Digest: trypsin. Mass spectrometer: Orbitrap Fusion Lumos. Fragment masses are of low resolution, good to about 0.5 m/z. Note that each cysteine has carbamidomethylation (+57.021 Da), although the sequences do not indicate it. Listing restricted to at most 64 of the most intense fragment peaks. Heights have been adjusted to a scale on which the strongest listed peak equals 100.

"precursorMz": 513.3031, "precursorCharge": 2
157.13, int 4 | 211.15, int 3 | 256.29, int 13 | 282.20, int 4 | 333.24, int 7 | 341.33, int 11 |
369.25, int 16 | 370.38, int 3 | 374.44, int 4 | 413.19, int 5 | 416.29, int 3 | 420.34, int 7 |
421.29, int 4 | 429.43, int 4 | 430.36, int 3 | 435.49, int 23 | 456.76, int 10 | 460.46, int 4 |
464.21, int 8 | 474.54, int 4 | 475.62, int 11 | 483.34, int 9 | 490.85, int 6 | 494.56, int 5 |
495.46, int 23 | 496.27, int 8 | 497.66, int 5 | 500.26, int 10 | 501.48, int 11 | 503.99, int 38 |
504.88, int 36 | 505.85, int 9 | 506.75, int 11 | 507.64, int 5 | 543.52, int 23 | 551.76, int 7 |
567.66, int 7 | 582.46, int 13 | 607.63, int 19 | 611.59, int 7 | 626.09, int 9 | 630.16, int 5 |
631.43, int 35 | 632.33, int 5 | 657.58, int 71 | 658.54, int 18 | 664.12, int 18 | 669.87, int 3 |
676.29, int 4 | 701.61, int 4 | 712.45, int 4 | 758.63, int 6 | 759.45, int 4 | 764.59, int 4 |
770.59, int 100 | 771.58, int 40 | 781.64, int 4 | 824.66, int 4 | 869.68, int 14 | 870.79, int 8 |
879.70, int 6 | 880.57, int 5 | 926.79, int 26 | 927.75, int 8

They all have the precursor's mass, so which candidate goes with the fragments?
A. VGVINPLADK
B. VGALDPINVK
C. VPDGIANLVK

(A)

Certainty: 99%
Peaks accounted for: b2+ (157.13), b3+ (256.29), y3+ (333.24), a4+ (341.33), b4+ (369.25), b4+ isotope (370.38), y4-NH3+ (429.43), y8++ (435.49), y9++ (464.21), b5+ (483.34), p-H2O++ (503.99), y5+ (543.52), y6+ (657.58), y6+ isotope (658.54), b8+ (764.59), y7+ (770.59), y7+ isotope (771.58), y8+ (869.68), y8+ isotope (870.79), b9+ (879.70), y9+ (926.79), y9+ isotope (927.75)